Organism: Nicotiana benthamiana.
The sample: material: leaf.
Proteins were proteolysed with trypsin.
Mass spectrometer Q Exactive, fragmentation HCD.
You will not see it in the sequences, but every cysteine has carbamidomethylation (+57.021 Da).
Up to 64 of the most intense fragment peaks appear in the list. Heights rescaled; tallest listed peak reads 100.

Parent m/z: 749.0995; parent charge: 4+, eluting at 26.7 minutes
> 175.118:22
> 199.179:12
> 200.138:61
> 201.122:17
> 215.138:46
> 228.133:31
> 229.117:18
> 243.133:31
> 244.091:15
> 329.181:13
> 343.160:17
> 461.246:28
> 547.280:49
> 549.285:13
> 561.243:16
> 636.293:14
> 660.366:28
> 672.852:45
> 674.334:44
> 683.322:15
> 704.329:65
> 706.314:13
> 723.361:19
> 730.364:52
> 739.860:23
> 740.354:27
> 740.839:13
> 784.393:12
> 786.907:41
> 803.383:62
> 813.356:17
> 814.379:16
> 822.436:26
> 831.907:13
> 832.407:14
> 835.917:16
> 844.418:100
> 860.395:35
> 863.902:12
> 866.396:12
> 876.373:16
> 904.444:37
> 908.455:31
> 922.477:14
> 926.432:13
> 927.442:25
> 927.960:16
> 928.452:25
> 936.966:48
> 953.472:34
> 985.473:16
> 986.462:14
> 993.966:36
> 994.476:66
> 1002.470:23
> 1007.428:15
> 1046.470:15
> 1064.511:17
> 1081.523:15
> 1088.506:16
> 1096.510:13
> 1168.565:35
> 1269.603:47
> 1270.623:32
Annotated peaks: 175.118 y1 | 461.246 y4 | 704.329 y6 | 904.444 y8 | 672.852 y12++ | 730.364 y13++ | 786.907 y14++ | 844.418 y15++ | 908.455 y16++ | 936.966 y17++ | 993.966 y18++ | 561.243 b5 | 674.334 b6 | 803.383 b7 | 860.395 b8 | 1007.428 b9 | 835.917 y15-NH3++ | 927.960 y17-H2O++ | 928.452 y17-NH3++ | 985.473 y18-NH3++ | 200.138 int NI-CO | 201.122 int TV | 215.138 int IT | 228.133 int NI | 229.117 int DL | 243.133 int IE | 244.091 int QD | 329.181 int NIT | 343.160 int VNE | 994.476 y18++ iso1
Plausible peptides:
1. SMRDAIEGM[Oxidation]NGQDLDGRNITVNEAQSR (prob. 90%)
Modifications: oxidation on M9
Molecular formula: C117H197N41O47S2
Intensity explained: 61%
Residues whose order the peaks leave open: S1-A5, G16-I19, T20-V21, N22-E23, A24-S26